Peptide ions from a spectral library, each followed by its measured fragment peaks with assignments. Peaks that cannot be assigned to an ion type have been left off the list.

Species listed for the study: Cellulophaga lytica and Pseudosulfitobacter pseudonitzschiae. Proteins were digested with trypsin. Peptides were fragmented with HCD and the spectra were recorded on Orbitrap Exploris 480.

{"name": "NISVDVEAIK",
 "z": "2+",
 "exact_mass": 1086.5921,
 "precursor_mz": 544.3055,
 "mz": [129.102,130.086,147.113,159.113,173.129,183.113,187.107,200.140,201.123,211.108,215.103,228.135,229.116,260.198,297.156,298.140,300.154,302.135,315.166,331.234,344.144,401.204,415.181,442.265,460.277,512.234,559.347,674.373,773.442,842.457,860.474,973.560],
 "intensity": [22,11,41,19,13,114,20,999,16,20,13,188,11,30,40,12,24,37,31,89,24,25,49,12,65,26,83,167,149,23,994,14],
 "ann": ["y1-H2O","y1-NH3","y1","internal-SV-CO","internal-IS-CO","internal-IS-H2O","internal-SV","a2","internal-IS","b2-NH3","internal-VD","b2","internal-VE","y2","b3-H2O","b3-NH3","internal-VEA","internal-SVD","b3","y3","internal-DVE","internal-SVDV","internal-DVEA","y4-H2O","y4","b5-NH3","y5","y6","y7","y8-H2O","y8","y9"]}
Probability: 99%